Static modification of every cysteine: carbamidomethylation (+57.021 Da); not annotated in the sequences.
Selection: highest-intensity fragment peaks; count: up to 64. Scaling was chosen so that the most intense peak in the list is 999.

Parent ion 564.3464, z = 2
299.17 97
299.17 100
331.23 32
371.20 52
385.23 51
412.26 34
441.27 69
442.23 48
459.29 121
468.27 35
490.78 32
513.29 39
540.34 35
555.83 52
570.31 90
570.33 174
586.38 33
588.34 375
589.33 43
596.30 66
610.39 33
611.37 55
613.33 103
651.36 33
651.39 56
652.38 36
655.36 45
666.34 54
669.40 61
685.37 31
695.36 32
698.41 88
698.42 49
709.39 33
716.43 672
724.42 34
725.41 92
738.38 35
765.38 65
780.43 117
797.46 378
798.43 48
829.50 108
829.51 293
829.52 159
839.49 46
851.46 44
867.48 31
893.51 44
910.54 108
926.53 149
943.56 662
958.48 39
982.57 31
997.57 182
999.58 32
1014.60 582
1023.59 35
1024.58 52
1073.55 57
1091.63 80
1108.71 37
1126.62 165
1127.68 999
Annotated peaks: 459.29 y4; 588.34 y5; 716.43 y6; 829.51 y7; 943.56 y8; 1014.60 y9; 299.17 b3; 412.26 b4; 669.40 b6; 797.46 b7; 910.54 b8; 570.33 y5-H2O; 698.42 y6-H2O; 926.53 y8-NH3; 997.57 y9-NH3; 651.39 b6-H2O; 780.43 b7-NH3; 893.51 b8-NH3; 555.83 parent-NH3++; 1127.68 parent; 371.20 internal-EQL
Suggested sequence: LANLKEQLAK
Confidence: high
Alternative assignments: none
Modified residues: none | Formula: C50H90N14O15 | Precursor error: +6.4 ppm | Intensity explained: 69% | Backbone bonds with an ion: 8 of 9 | Peptide ends: one end was not made by the enzyme | Residues whose order the peaks leave open: A9-K10

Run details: The sample was obtained from Chryseobacterium nematophagum. Recorded for this sample: material: culture supernatant (secreted proteins); time: overnight culture; extract: TCA precipitation. Protease: trypsin. Measurements were performed with timsTOF HT as the instrument.